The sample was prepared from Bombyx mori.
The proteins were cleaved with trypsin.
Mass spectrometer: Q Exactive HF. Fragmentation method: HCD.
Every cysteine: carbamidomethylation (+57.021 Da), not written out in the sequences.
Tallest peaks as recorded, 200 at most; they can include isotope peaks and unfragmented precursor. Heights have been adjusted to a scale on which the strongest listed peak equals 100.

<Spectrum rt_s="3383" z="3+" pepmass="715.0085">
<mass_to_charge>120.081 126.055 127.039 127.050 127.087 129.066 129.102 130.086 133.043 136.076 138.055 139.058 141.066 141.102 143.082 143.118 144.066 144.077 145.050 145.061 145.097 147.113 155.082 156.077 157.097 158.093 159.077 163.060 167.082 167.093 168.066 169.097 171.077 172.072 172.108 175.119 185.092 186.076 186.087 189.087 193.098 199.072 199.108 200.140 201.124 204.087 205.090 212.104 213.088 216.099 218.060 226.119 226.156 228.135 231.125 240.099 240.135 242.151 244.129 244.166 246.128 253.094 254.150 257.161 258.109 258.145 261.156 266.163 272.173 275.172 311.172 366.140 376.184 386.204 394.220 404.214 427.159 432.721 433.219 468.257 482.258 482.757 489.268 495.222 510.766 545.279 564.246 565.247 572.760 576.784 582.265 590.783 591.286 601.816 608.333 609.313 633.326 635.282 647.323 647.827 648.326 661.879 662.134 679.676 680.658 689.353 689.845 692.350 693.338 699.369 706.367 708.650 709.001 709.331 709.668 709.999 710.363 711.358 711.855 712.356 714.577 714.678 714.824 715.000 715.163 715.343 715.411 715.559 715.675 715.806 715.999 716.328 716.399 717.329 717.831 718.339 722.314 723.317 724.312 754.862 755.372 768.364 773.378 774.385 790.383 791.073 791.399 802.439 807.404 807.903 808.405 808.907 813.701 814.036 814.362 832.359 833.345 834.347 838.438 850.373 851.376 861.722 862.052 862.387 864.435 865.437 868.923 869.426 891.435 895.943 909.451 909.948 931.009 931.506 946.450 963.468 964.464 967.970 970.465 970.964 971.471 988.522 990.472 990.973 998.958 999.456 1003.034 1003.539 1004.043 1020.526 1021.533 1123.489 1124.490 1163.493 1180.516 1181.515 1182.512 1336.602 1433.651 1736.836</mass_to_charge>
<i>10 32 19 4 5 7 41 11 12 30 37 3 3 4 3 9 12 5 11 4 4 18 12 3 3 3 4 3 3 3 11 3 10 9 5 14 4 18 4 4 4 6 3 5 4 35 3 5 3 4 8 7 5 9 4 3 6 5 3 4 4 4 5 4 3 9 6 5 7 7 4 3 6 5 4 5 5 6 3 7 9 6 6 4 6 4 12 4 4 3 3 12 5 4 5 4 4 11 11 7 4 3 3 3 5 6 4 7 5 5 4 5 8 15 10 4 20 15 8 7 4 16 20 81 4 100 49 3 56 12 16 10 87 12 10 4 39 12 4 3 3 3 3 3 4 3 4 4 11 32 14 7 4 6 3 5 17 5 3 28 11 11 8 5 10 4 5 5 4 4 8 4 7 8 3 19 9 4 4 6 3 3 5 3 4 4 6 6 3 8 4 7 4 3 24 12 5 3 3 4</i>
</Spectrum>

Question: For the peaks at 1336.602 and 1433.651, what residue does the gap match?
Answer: Difference 97.049, in line with proline (P) (residue mass 97.053).

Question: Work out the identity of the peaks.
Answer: 147.113 = y1+ +K | 275.172 = y2+ +Q | 404.214 = y3+ +E | 564.246 = y4+ +C | 635.282 = y5+ +A | 722.314 = y6+ +S | 850.373 = y7+ +Q | 963.468 = y8+ +L | 1123.489 = y9+ +C | 1180.516 = y10+ +G | 1336.602 = y12+ +GV | 1433.651 = y13+ +P | 717.329 = y13++ | 266.163 = b2+ +KH | 394.220 = b3+ +Q | 609.313 = b5+ +SQ | 710.363 = b6+ +T | 807.404 = b7+ +P | 864.435 = b8+ +G | 432.721 = b8++ | 482.258 = b9++ +V | 1020.526 = b10+ +G | 510.766 = b10++ | 590.783 = b11++ +C | 647.323 = b12++ +L | 754.862 = b14++ +QS | 790.383 = b15++ +A | 998.958 = b18++ +CEQ | 129.102 = y1-H2O+ | 130.086 = y1-NH3+ | 257.161 = y2-H2O+ | 258.145 = y2-NH3+ | 386.204 = y3-H2O+ | 832.359 = y7-H2O+ | 833.345 = y7-NH3+ | 1163.493 = y10-NH3+ | 692.350 = b6-H2O+ | 693.338 = b6-NH3+ | 582.265 = b11-NH3++ | 709.001 = precursor-H2O+++ | 709.331 = precursor-NH3+++ | 254.150 = int. PGV | 311.172 = int. PGVG | 133.043 = immonium C(cam) | 433.219 = b8++ isotope | 482.757 = b9++ isotope | 565.247 = y4+ isotope | 591.286 = b11++ isotope | 647.827 = b12++ isotope | 648.326 = b12++ 2nd isotope | 709.668 = precursor-NH3+++ isotope | 709.999 = precursor-NH3+++ 2nd isotope | 717.831 = y13++ isotope | 718.339 = y13++ 2nd isotope | 723.317 = y6+ isotope | 834.347 = y7-NH3+ isotope | 851.376 = y7+ isotope | 865.437 = b8+ isotope | 964.464 = y8+ isotope | 999.456 = b18++ isotope | 1021.533 = b10+ isotope | 1124.490 = y9+ isotope | 1181.515 = y10+ isotope | 1182.512 = y10+ 2nd isotope

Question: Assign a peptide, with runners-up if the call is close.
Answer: KHQSQTPGVGCLQSACEQK, probability 99%

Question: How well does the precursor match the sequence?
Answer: The deviation from the calculated m/z of 715.0055 is +4.2 ppm.

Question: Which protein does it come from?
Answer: Protein mahjong (A0A8R2AN20), residues 921 to 939; it is shared, with other genes numbering 1.

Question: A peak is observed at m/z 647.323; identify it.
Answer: m/z 647.323 is identified as b12++, representing the first 12 residues (KHQSQTPGVGCL), charge 2+.